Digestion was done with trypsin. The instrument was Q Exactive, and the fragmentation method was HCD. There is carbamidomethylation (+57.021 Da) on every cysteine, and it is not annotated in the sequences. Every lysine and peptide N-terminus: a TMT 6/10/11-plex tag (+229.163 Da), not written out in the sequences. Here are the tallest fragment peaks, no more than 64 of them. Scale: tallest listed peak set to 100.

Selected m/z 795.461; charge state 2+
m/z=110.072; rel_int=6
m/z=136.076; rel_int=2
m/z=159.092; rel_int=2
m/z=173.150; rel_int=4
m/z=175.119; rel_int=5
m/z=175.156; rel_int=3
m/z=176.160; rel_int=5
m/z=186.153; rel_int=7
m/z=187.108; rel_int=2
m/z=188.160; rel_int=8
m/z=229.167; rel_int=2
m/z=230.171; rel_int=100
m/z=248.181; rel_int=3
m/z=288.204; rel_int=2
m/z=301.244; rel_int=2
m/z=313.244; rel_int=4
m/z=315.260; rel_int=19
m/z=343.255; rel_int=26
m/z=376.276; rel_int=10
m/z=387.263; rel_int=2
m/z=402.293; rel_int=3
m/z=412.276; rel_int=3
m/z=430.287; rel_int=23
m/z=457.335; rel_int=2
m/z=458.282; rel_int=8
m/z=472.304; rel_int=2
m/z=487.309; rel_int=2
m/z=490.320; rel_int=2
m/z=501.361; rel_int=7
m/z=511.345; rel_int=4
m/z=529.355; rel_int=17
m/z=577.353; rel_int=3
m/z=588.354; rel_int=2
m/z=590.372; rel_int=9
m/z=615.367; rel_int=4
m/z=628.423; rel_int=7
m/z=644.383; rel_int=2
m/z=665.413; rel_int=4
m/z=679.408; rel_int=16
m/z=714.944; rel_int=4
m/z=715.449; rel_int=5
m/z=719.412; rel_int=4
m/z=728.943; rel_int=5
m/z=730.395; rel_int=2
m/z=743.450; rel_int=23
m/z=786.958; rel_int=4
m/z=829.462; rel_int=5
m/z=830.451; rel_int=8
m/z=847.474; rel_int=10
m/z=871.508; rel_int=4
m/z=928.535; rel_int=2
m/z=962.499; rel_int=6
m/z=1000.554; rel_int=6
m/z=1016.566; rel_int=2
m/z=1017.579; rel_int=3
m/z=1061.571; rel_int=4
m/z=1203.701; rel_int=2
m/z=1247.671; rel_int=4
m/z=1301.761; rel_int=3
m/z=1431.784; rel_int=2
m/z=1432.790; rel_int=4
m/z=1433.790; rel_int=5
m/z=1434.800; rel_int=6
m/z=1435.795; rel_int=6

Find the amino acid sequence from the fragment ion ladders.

With a charge of 2+, the precursor at m/z 795.461 amounts to 1588.907 Da as a neutral molecule.

Stepping through the y ions from the C-terminus, beginning from water plus a proton (19.018):
y 590.372: +571.354 = an unread stretch
y 719.412: +129.040 = E
y 847.474: +128.062 = Q
y 962.499: +115.025 = D
y 1061.571: +99.072 = V
y 1247.671: +186.100 = a gap that may be S + V (this step gives no order)
Going from the last y ion to the whole peptide (MH+): 342.24 = L/I with the terminal +229.16

Stepping through the b ions from the N-terminus, beginning from a proton (1.007):
b1 343.255: +342.248 = L/I with the terminal +229.16
b2 430.287: +87.032 = S
b3 529.355: +99.068 = V
b4 628.423: +99.068 = V
b5 743.450: +115.027 = D
b6 871.508: +128.058 = Q
b7 1000.554: +129.046 = E
From the end of the b ladder to the whole peptide (MH+, less water): 571.35 = an unread stretch

Sequence with mass gaps: LSVVDQE{571.354}. L stands for leucine or isoleucine, which have the same mass.

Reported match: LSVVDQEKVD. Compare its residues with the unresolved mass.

Gap 571.354 -> K[+229.1629]VD (571.353)
Its calculated mass is 1588.908 Da, and the precursor gives 1588.907.

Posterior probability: 0.99
Fragment annotation:
| m/z | ion |
|---|---|
| 230.171 | whole tag |
| 343.255 | b1 |
| 430.287 | b2 |
| 743.450 | b5 |
| 315.260 | a1 |
| 529.355 | b3 |
| 679.408 | b8++ |
| 847.474 | y5 |
| 590.372 | y3 |
| 830.451 | y5-NH3 |
| 628.423 | b4 |
| 501.361 | a3 |
| 962.499 | y6 |
| 1000.554 | b7 |
| 829.462 | y5-H2O |
| 728.943 | b9++ |
| 615.367 | int. QEK |
| 1061.571 | y7 |
| 719.412 | y4 |
| 511.345 | b3-H2O |
| 1247.671 | y9 |
| 871.508 | b6 |
| 402.293 | a2 |
| 412.276 | b2-H2O |
| 730.395 | int. DQEK |
| 457.335 | int. KV |
| 487.309 | int. EK |
| 187.108 | int. SV |